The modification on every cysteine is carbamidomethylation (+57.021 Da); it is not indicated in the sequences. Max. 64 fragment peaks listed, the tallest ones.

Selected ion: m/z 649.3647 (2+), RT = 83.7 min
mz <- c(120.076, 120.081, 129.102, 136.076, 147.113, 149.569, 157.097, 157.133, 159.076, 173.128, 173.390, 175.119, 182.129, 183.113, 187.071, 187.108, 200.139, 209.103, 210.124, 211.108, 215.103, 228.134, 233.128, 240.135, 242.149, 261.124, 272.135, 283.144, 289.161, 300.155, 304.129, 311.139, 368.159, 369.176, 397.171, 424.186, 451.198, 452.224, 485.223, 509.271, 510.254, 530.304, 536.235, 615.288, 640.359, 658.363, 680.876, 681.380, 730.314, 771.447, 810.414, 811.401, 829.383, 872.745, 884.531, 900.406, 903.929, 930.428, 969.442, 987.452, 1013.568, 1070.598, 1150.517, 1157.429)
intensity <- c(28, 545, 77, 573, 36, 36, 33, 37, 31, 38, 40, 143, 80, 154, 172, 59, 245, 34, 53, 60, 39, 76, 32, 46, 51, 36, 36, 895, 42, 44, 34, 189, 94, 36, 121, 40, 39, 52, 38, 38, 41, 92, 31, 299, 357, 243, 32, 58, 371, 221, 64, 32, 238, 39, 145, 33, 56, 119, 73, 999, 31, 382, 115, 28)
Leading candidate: QVGELIQNQLR - firm, 99%
Elemental formula: C55H96N18O18
Theoretical neutral mass: 1296.7150 Da
Error: -0.1 ppm
Intensity explained: 27%
Backbone bonds with an ion: 7 of 10
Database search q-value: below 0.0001
Stretches of unproven order: Q1-V2, N8-L10
Fragment matches:
ion	m/z
y9	1070.60
b6	640.36
a2	200.14
y5	658.36
y6	771.45
y7	884.53
y1	175.12
b4-17	397.17
y4	530.30
b2	228.13
b2-17	211.11
b2-18	210.12
internal GEL	300.16
b5-17	510.25
b5-18	509.27
y8	1013.57

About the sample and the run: The sample: organism: human gut microbiota; material: fecal microbes (stool). Digestion enzyme: trypsin. The peptide ions were fragmented by HCD; the mass spectrometer was Orbitrap Fusion.